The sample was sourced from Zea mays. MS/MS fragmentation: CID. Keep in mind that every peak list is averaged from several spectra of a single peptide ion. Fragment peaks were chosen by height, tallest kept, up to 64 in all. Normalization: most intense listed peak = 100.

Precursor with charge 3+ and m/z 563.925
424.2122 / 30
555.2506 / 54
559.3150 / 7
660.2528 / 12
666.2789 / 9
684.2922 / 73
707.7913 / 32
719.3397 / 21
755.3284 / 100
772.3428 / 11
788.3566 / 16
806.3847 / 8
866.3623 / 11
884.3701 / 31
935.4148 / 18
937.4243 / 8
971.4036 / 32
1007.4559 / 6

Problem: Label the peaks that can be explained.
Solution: 424.2122 = y4, 555.2506 = y5, 684.2922 = y6, 755.3284 = y7, 884.3701 = y8, 971.4036 = y9, 707.7913 = y13++, 559.3150 = b5, 719.3397 = b6, 935.4148 = b8, 666.2789 = y6-H2O, 866.3623 = y8-H2O, 788.3566 = b7-H2O, 660.2528 = PVSC(+57.02)SE internal

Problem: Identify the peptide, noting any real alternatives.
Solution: {"FKPVSC(+57.02)SEAEMGGYK": 0.99}